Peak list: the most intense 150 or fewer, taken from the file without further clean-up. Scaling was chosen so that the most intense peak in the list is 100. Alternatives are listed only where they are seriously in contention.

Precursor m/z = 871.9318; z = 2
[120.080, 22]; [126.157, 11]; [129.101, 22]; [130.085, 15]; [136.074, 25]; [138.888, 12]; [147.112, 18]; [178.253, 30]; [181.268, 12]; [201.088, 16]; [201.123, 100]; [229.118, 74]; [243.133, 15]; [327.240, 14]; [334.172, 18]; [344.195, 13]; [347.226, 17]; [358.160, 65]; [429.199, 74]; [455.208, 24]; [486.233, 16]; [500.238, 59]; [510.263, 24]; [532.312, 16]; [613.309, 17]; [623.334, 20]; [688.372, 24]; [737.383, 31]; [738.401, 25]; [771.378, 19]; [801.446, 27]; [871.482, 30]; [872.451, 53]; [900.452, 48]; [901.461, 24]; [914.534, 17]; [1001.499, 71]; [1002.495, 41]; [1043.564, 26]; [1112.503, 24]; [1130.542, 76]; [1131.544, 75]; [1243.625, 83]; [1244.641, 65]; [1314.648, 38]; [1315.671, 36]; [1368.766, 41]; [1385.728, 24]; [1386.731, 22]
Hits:
  DIEAALETYNLM(+31.99)SLK (confidence 90%)
Modified residues: dioxidation on M12 | Molecular formula: C75H123N17O28S | Calculated mass: 1741.8444 Da | Precursor mass error: +2.7 ppm | Explained intensity: 63% | Backbone bonds with an ion: 12 of 14 | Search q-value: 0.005 | Measured neutral mass: 1741.849 Da | Residues whose order the peaks leave open: D1-I2, S13-L14
Peak assignments: 201.123 a2; 1243.625 y10; 1130.542 y9; 1131.544 y9 13C; 229.118 b2; 429.199 b4; 1001.499 y8; 358.160 b3; 500.238 b5; 900.452 y7; 1002.495 y8 13C; 1314.648 y11; 737.383 y6; 136.074 Imm-Y; 901.461 y7 13C; 510.263 y4; 129.101 y1-H2O; 623.334 y5; 147.112 y1; 613.309 b6; 347.226 y3; 201.088 internal EA; 130.085 y1-NH3; 243.133 internal IE

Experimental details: Experimental condition: organism: Saccharomyces cerevisiae. The digesting enzyme was trypsin. The fragmentation method was HCD.